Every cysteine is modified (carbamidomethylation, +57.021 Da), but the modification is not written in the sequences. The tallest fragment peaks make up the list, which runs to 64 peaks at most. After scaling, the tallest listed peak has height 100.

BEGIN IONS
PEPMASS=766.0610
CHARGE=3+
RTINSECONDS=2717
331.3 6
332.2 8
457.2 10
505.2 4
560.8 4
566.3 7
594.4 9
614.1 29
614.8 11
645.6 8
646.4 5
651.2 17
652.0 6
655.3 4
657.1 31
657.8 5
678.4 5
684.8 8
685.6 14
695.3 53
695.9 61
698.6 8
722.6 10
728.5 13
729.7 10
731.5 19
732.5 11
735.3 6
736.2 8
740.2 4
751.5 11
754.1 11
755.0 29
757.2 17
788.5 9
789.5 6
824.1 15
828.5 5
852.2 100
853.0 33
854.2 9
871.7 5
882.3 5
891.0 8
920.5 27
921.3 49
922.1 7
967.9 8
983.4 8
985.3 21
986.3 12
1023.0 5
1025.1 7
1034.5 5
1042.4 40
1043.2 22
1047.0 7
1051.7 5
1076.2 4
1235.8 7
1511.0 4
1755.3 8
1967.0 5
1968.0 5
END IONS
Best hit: LVDEHGADALVVASAGFTPDRR (confidence 90%)
Modified residues: none
Precursor error: +0.2 ppm
Explained intensity: 41%
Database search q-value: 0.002
From protein: Leucine-binding protein domain-containing protein (ACA1_279470, L8H749)
Protein positions: 435-456
Taxon: Acanthamoeba castellanii
Neutral mass: 2295.161 Da
Residues whose order the peaks leave open: A7-A9, L10-V11, V12-D20
Peak labels: 331.3 is y2+ | 695.3 is y13++ | 852.2 is y17++ | 920.5 is y18++ | 614.1 is y18+++ | 985.3 is y19++ | 657.1 is y19+++ | 1042.4 is y20++ | 728.5 is y21+++ | 457.2 is b4+ | 594.4 is b5+ | 651.2 is b6+ | 560.8 is b11++ | 983.4 is b20++ | 566.3 is a5+

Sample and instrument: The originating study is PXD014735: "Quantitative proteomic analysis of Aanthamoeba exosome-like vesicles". The specimen is from Acanthamoeba castellanii. Sample conditions: strain: ATCC 30010; material: extracellular vesicles from culture supernatant; medium: PYG medium (proteose peptone yeast extract glucose); extract: exosome-like vesicle protein, trypsin digest, desalted. The peptides result from digestion with trypsin. For these measurements the instrument was LTQ Orbitrap and fragmentation was done by CID. MS2 resolution: low (0.5 m/z tolerance).